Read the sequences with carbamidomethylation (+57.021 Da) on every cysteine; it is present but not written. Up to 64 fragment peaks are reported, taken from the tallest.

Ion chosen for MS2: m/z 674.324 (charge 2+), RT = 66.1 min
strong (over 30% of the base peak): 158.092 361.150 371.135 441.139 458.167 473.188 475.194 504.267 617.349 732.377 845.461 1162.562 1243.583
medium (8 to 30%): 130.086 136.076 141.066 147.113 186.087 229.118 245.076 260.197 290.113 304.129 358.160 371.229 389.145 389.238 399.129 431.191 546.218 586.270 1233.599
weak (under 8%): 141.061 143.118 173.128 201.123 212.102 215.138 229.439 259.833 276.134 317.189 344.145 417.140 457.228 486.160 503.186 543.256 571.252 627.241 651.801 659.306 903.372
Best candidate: NAD[Dehydrated]GYIDLDELK - 85%
Modifications: dehydration on D3 | Calculated mass: 1346.6354 Da | Bonds covered: 9 of 11 | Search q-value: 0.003 | Precursor neutral mass: 1346.633 Da
Ion assignments:
m/z 130.086: y1-NH3
m/z 136.076: imm Y
m/z 147.113: y1
m/z 158.092: a2
m/z 186.087: b2
m/z 201.123: internal-ID-CO
m/z 229.118: internal-ID
m/z 245.076: internal-DE
m/z 260.197: y2
m/z 344.145: internal-DLD
m/z 358.160: internal-LDE
m/z 371.229: y3-H2O
m/z 389.145: internal-AD[Dehydrated]GY
m/z 389.238: y3
m/z 431.191: internal-D[Dehydrated]GYI
m/z 457.228: internal-IDLD
m/z 473.188: internal-DLDE
m/z 475.194: a5
m/z 486.160: b5-NH3
m/z 503.186: b5
m/z 504.267: y4
m/z 617.349: y5
m/z 732.377: y6
m/z 845.461: y7
m/z 1162.562: y10
m/z 1233.599: y11

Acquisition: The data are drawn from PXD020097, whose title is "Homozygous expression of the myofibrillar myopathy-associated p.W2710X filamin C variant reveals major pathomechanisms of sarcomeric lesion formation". The sample was taken from Mus musculus. Sample details: material: soleus muscle fiber sarcoplasm, laser-microdissected; extract: tryptic digest. Proteins were digested with trypsin. The instrument in this experiment was Q Exactive.